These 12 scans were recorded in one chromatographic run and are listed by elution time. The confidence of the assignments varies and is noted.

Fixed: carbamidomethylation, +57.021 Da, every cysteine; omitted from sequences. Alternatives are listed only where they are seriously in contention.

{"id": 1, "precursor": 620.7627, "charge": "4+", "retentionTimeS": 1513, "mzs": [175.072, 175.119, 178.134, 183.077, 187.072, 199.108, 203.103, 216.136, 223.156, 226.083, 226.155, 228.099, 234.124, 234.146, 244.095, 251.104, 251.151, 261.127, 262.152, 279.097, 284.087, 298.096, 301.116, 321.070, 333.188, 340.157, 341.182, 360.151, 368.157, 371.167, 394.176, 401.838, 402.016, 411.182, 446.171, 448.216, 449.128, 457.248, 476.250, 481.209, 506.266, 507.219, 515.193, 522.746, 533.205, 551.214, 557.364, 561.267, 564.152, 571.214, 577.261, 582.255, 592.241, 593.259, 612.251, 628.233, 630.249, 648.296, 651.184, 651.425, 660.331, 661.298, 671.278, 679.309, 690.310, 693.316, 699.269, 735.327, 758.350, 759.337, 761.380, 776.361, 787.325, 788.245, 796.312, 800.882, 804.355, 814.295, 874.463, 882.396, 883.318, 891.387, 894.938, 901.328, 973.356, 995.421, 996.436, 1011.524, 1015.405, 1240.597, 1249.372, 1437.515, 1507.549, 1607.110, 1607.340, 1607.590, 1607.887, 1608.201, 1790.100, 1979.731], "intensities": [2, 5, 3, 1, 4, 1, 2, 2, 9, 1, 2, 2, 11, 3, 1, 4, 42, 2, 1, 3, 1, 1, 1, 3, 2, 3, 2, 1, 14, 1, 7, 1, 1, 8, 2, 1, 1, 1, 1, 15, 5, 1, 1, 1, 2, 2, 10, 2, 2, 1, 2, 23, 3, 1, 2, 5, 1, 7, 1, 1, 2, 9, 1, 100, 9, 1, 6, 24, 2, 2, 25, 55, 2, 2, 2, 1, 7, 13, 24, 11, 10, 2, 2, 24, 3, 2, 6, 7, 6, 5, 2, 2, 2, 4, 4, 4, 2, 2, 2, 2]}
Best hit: LHCCGADSPKDYGENPPTSCSK
Reliability: almost certain
Also possible: nothing close
Matched peaks: {"int AD": 187.072, "int PT": 199.108, "y2-H2O": 216.136, "a2": 223.156, "int EN-H2O": 226.083, "int PK": 226.155, "y2": 234.146, "int EN": 244.095, "int DY-CO": 251.104, "b2": 251.151, "int DY": 279.097, "int HC": 298.096, "int GEN": 301.116, "int CC": 321.070, "y6(2+)": 340.157, "int PKD": 341.182, "y3": 394.176, "b3": 411.182, "int PTSC": 446.171, "int CCGA": 449.128, "y4": 481.209, "int PTSCS": 533.205, "int PKDYG": 561.267, "b4": 571.214, "y5": 582.255, "b11-H2O(2+)": 612.251, "b5": 628.233, "y6-H2O": 661.298, "a6": 671.278, "y6": 679.309, "int PKDYGE": 690.310, "b6": 699.269, "y7-H2O": 758.350, "y7-NH3": 759.337, "y7": 776.361, "b7": 814.295, "b8-H2O": 883.318, "y16(2+)": 891.387, "b8": 901.328}
Probably co-isolated: SSANFSAEDASR, 2+, precursor 621.27. Ions: b2 175.072, y1 175.119, y2 262.152, y3 333.188, b4 360.151, y4 448.216, b5 507.219, y5 577.261, y6 648.296, y7 735.327, y8 882.396, y9 996.436

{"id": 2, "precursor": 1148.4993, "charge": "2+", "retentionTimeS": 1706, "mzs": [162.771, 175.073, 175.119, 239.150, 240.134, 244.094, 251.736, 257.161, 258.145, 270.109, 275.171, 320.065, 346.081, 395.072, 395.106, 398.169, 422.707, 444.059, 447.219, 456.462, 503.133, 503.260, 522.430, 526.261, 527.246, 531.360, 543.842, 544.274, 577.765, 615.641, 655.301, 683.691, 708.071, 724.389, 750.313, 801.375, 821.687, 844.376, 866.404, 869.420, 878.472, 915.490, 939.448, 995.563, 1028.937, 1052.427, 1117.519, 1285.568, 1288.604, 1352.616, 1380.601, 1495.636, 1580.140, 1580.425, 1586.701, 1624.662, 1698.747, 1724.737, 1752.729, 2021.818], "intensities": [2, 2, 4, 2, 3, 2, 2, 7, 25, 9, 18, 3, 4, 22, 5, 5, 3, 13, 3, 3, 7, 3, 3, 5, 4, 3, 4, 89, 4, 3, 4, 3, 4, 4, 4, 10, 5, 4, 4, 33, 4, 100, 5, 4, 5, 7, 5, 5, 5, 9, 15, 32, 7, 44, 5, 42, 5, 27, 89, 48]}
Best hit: SSSFQEDRDQSIDEQPGDQK
Reliability: highly likely
Also possible: nothing close
Matched peaks: {"b2": 175.073, "b3-H2O": 244.094, "y2-H2O": 257.161, "y2-NH3": 258.145, "int PGD": 270.109, "y2": 275.171, "int QPGD": 398.169, "y4": 447.219, "y5-H2O": 526.261, "y5-NH3": 527.246, "y5": 544.274, "y6-NH3": 655.301, "y7": 801.375, "b9": 1052.427, "a12": 1352.616, "b12": 1380.601, "b13": 1495.636, "b14": 1624.662, "a15": 1724.737, "b15": 1752.729, "b18": 2021.818}

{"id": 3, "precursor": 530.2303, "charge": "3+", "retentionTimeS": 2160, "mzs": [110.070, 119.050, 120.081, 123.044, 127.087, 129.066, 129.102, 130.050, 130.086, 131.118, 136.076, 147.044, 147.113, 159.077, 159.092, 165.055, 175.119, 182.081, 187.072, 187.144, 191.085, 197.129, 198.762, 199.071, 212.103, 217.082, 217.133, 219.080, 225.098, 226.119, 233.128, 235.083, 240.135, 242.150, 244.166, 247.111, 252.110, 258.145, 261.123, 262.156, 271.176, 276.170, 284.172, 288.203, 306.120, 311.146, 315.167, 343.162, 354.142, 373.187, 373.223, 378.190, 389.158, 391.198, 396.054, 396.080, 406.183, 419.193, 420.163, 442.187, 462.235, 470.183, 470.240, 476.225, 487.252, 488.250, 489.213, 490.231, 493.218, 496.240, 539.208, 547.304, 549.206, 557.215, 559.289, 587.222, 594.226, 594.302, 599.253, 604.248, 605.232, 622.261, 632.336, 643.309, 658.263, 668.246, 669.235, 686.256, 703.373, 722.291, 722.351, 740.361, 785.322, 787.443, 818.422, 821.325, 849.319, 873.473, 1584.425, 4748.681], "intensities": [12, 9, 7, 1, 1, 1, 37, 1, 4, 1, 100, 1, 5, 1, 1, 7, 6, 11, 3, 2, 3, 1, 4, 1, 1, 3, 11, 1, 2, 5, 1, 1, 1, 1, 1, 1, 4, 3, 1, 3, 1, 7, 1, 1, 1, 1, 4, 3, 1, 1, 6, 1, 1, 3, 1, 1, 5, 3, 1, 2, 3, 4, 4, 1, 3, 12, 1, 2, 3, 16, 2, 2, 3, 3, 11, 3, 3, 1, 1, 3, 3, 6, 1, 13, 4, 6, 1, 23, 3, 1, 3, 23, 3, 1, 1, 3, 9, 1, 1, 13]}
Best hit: M(+15.99)ANHSEYPFKDAY
Reliability: almost certain
Also possible: nothing close
Matched peaks: {"immonium H": 110.070, "immonium F": 120.081, "immonium Y": 136.076, "int DA-CO": 159.077, "y1": 182.081, "int DA": 187.072, "a2": 191.085, "int SE-H2O": 199.071, "int SE": 217.082, "b2": 219.080, "int HS": 225.098, "int YP-CO": 233.128, "int NH": 252.110, "int YP": 261.123, "int FK": 276.170, "int KDA": 315.167, "int HSE": 354.142, "int PFK": 373.223, "int FKD": 391.198, "b4-CH4SO": 406.183, "a4": 442.187, "int FKDA": 462.235, "b4": 470.183, "int PFKD": 488.250, "b5-CH4SO": 493.218, "y4": 496.240, "b5-H2O": 539.208, "b5": 557.215, "int PFKDA": 559.289, "b6-CH4SO": 622.261, "y5": 643.309, "a6": 658.263, "b6-H2O": 668.246, "b6-NH3": 669.235, "b6": 686.256, "y6-H2O": 722.351, "y6": 740.361, "b7-CH4SO": 785.322, "a7": 821.325, "b7": 849.319}

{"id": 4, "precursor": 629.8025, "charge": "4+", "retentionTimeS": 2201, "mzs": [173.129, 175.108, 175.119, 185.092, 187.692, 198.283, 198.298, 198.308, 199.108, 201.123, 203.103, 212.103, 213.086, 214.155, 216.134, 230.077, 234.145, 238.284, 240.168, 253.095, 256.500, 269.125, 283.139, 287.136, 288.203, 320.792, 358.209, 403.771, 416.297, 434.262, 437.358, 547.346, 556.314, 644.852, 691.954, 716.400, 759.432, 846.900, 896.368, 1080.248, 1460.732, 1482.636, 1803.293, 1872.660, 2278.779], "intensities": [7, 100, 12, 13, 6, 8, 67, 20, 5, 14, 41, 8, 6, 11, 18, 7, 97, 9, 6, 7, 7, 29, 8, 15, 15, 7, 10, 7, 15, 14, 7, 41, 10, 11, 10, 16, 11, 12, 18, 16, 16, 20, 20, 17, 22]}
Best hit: TTGTQISHDDGDGGRNEIDLSISK
Reliability: highly likely
Also possible: nothing close
Matched peaks: {"int IS-CO": 173.129, "a2": 175.108, "b2-H2O": 185.092, "int IS": 201.123, "b2": 203.103, "y2-H2O": 216.134, "int GDG": 230.077, "y2": 234.145, "int HD": 253.095, "int GTQ-H2O": 269.125, "int GTQ": 287.136, "y4": 434.262, "y5": 547.346, "y12(2+)": 644.852, "y14": 1460.732}

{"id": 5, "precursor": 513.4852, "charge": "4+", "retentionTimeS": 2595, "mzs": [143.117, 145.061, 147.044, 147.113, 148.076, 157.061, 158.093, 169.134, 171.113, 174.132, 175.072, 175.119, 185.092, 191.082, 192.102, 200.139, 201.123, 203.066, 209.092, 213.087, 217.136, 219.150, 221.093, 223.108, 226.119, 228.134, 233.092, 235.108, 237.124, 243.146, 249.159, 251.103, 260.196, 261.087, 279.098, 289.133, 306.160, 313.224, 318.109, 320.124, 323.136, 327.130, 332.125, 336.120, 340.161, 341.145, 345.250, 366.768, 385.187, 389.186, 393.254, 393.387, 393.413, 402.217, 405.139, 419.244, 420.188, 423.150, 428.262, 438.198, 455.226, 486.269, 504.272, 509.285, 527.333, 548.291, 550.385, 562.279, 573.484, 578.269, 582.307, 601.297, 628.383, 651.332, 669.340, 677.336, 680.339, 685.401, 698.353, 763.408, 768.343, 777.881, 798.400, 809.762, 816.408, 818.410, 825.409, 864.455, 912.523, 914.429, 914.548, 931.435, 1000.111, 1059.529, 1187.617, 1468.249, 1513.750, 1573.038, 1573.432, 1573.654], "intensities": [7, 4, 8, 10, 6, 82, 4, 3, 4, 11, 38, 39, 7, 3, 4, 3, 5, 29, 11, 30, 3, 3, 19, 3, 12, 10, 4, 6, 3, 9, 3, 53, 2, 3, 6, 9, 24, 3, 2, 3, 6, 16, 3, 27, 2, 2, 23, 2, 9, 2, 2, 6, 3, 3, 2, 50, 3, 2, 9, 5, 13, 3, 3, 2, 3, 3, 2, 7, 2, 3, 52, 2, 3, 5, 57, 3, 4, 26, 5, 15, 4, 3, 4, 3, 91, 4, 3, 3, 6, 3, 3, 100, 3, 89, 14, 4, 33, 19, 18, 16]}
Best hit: SDYGDPDNKKDFSYLMR
Reliability: almost certain
Also possible: nothing close
Matched peaks: {"y1-NH3": 158.093, "a2": 175.072, "y1": 175.119, "int DP-CO": 185.092, "b2": 203.066, "int DP": 213.087, "int YG": 221.093, "int SY-CO": 223.108, "int SY-H2O": 233.092, "int FS": 235.108, "int NK": 243.146, "int SY": 251.103, "int DY": 279.098, "y2-NH3": 289.133, "y2": 306.160, "int PDN": 327.130, "int DYG": 336.120, "y3-NH3": 402.217, "b4-H2O": 405.139, "y3": 419.244, "b4": 423.150, "int PDNK": 455.226, "int DNKK": 486.269, "y4": 582.307, "y10(2+)": 651.332, "y5": 669.340, "y6-H2O": 798.400, "y6": 816.408, "y7": 931.435, "y8": 1059.529, "y9": 1187.617, "y12": 1513.750}

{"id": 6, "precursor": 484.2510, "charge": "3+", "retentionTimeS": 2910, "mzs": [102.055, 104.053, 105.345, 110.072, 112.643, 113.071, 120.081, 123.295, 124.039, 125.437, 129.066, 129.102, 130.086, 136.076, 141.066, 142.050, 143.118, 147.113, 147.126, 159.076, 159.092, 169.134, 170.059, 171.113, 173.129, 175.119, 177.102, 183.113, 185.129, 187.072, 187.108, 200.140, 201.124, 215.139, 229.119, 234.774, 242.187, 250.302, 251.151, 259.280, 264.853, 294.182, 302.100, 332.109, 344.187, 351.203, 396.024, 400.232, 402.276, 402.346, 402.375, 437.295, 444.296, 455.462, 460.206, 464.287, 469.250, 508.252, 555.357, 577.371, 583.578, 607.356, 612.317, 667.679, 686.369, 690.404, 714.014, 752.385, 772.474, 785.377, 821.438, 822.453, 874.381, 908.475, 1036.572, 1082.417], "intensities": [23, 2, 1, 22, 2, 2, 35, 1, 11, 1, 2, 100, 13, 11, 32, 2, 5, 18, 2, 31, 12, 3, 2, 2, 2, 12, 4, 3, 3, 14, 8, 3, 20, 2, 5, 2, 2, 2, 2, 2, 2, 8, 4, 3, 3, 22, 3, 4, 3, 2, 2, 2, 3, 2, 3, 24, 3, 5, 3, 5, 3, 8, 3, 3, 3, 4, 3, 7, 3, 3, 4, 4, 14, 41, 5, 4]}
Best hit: GEDLKSEDILGFK
Reliability: almost certain
Also possible: nothing close
Matched peaks: {"immonium E": 102.055, "immonium F": 120.081, "y1-H2O": 129.102, "y1-NH3": 130.086, "y1": 147.113, "a2": 159.076, "b2": 187.072, "y2": 294.182, "b3": 302.100, "int SED": 332.109, "y3": 351.203, "int KSED": 460.206, "y4": 464.287, "y5": 577.371, "y7": 821.438, "b8": 874.381, "y8": 908.475, "y9": 1036.572}

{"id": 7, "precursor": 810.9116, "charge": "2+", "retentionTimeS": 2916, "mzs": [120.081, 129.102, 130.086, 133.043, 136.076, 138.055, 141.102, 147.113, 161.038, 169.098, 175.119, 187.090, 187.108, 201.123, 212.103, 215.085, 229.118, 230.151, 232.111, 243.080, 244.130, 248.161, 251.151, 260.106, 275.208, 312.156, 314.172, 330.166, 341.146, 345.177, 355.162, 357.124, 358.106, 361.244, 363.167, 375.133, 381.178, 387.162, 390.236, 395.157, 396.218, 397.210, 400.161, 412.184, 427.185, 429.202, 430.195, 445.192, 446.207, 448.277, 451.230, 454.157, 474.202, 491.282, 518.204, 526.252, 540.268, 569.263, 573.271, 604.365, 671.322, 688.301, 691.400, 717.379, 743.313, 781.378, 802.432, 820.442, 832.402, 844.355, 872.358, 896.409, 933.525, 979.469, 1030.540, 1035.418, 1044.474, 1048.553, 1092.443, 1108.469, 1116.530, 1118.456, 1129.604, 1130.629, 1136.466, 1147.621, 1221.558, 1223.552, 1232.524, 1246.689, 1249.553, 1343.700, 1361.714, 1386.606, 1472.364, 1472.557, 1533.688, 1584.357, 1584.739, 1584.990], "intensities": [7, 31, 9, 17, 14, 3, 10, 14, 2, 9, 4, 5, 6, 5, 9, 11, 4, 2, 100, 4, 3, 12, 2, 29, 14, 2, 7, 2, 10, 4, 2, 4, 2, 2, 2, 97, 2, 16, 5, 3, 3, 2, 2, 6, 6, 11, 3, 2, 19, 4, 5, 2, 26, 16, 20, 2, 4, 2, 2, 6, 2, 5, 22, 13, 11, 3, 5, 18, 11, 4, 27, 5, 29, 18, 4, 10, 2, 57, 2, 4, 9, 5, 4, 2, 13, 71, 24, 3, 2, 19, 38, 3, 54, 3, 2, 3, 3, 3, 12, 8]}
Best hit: CVDVVDIESITDKK
Reliability: almost certain
Also possible: nothing close
Matched peaks: {"y1-H2O": 129.102, "y1-NH3": 130.086, "a1": 133.043, "y1": 147.113, "int SI": 201.123, "int DI": 229.118, "a2": 232.111, "int DK": 244.130, "b2": 260.106, "y2": 275.208, "int IES-H2O": 312.156, "int VDV": 314.172, "int IES": 330.166, "int TDK": 345.177, "b3-H2O": 357.124, "b3": 375.133, "y3": 390.236, "int DVVD": 429.202, "int DIES": 445.192, "a4": 446.207, "b4": 474.202, "y4": 491.282, "b5": 573.271, "y5": 604.365, "b6": 688.301, "y6": 691.400, "y7-H2O": 802.432, "y7": 820.442, "y8": 933.525, "y9-H2O": 1030.540, "y9": 1048.553, "y10-H2O": 1129.604, "y10": 1147.621, "y11": 1246.689, "y12-H2O": 1343.700, "y12": 1361.714}

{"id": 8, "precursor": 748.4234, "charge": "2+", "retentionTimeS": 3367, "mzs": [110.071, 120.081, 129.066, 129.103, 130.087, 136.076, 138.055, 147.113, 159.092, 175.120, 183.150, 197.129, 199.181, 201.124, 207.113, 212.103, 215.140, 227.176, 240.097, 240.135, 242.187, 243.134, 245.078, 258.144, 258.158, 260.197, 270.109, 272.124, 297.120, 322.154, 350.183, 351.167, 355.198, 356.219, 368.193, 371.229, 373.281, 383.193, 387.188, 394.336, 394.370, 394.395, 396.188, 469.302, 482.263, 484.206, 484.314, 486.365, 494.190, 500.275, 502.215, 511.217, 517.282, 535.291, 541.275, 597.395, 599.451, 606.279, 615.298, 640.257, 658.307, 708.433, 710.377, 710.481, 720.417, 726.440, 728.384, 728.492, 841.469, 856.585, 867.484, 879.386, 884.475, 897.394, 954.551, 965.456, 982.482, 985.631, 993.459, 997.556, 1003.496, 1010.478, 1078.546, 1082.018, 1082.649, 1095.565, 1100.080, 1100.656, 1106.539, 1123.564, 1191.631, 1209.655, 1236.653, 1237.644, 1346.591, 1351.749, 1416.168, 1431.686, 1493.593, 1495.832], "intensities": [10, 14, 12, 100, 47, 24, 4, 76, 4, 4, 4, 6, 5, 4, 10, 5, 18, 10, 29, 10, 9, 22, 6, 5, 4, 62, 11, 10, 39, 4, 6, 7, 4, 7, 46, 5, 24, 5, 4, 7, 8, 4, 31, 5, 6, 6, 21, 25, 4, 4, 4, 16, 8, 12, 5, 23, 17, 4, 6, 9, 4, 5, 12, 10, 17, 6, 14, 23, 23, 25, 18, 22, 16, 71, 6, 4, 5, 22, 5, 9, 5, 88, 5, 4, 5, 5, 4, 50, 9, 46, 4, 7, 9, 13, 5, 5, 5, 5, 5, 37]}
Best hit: (-17.03)-QQGVDEKEILLLK
Reliability: almost certain
Also possible: nothing close
Matched peaks: {"y1-H2O": 129.103, "y1-NH3": 130.087, "y1": 147.113, "int IL-CO": 199.181, "a2": 212.103, "int EI-CO": 215.140, "int IL": 227.176, "b2": 240.097, "int EK-H2O": 240.135, "y2-H2O": 242.187, "int EI": 243.134, "int DE": 245.078, "int EK": 258.144, "y2": 260.197, "int GVD": 272.124, "b3": 297.120, "int EIL": 356.219, "a4": 368.193, "int KEI": 371.229, "y3": 373.281, "int EKE": 387.188, "b4": 396.188, "int EILL": 469.302, "y8-H2O(2+)": 484.314, "y4": 486.365, "b5-NH3": 494.190, "int EKEI": 500.275, "int DEKE": 502.215, "b5": 511.217, "y5": 599.451, "b6": 640.257, "y6-H2O": 710.481, "y6": 728.492, "y7": 856.585, "b8-H2O": 879.386, "b8": 897.394, "a9": 982.482, "y8": 985.631, "b9-NH3": 993.459, "b9": 1010.478, "y9-H2O": 1082.649, "a10": 1095.565, "y9": 1100.656, "b10-NH3": 1106.539, "b10": 1123.564, "b11": 1236.653, "parent": 1495.832}

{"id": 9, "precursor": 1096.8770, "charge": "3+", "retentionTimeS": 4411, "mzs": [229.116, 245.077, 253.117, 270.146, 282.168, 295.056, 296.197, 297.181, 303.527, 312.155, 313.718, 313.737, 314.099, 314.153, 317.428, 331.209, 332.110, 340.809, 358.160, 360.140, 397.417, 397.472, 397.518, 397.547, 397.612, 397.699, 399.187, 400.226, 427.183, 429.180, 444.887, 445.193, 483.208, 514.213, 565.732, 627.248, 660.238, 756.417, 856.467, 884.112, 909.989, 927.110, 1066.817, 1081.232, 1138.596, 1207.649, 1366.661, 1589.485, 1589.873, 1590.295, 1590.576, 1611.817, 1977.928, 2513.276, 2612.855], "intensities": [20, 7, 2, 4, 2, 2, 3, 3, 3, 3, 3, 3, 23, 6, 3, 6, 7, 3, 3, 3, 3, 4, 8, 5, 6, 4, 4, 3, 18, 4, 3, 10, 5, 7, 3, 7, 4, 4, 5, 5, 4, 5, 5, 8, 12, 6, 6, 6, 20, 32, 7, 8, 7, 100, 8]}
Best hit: LDESLSMPSAYVIEATEASRPNAPWIEVGR
Reliability: about even
Also possible: nothing close
Matched peaks: {"b2": 229.116, "int DES-H2O": 314.099, "y3": 331.209, "int DES": 332.110, "b3": 358.160, "b4-H2O": 427.183, "b4": 445.193, "y7": 856.467, "y10": 1138.596, "y23": 2513.276}

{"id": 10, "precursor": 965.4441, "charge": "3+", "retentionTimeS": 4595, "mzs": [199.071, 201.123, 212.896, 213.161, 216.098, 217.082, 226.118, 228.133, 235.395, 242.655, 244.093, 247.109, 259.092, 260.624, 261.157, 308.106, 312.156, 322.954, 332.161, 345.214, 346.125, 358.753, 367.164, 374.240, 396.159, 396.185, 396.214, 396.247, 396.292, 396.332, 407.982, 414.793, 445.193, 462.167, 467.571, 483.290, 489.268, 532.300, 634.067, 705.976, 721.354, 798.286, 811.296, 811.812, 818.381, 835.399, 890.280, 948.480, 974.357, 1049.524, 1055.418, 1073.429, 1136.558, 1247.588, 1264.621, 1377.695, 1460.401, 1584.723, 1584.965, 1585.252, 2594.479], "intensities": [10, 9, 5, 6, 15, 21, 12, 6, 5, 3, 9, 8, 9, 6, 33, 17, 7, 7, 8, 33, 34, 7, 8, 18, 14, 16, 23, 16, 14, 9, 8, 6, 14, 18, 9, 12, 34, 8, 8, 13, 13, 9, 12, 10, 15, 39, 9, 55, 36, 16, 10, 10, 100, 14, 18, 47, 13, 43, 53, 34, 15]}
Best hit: FCTESGEYVSEEVLQSTLNTMDINK
Reliability: almost certain
Also possible: nothing close
Matched peaks: {"int ES-H2O": 199.071, "int VL": 213.161, "int QS": 216.098, "int ES": 217.082, "int LN": 228.133, "int EE": 259.092, "y2": 261.157, "b2": 308.106, "int SEE": 346.125, "y3": 374.240, "int VSEE": 445.193, "int NTMD": 462.167, "y4": 489.268, "y6": 721.354, "b7": 811.296, "y7-NH3": 818.381, "y7": 835.399, "y8": 948.480, "b8": 974.357, "y9": 1049.524, "b9-H2O": 1055.418, "b9": 1073.429, "y10": 1136.558, "y11-NH3": 1247.588, "y11": 1264.621, "y12": 1377.695}

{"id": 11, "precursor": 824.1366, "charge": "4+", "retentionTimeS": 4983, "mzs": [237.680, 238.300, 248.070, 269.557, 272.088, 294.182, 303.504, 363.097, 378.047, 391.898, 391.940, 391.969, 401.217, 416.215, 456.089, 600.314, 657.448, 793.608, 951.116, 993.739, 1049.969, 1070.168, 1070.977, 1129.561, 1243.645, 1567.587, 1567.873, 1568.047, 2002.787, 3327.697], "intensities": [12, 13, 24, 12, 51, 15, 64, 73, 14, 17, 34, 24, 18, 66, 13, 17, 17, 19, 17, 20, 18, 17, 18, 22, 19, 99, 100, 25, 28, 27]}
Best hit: SCDLNAYETFRDFFDAVIADYHKVPDGK
Reliability: about even
Also possible: nothing close
Matched peaks: {"b2": 248.070, "b3": 363.097, "y4": 416.215, "y10": 1129.561}

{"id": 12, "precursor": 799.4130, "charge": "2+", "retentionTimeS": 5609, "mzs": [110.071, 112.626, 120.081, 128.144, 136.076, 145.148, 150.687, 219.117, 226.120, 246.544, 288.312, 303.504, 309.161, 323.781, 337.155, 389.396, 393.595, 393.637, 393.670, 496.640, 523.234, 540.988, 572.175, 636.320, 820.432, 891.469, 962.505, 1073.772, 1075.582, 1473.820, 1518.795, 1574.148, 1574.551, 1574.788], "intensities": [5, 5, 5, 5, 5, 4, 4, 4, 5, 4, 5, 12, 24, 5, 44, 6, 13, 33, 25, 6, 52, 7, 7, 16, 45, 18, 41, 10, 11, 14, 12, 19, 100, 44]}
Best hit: FRANFLAGNVETMK
Reliability: about even
Also possible: nothing close
Matched peaks: {"immonium F": 120.081, "b5": 636.320, "b7": 820.432, "y9": 962.505}

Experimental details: Sample organism: Schistosoma mansoni. Experimental condition: material: esophageal fragment; time: adult, 45 days after mouse infection. The protease used was trypsin.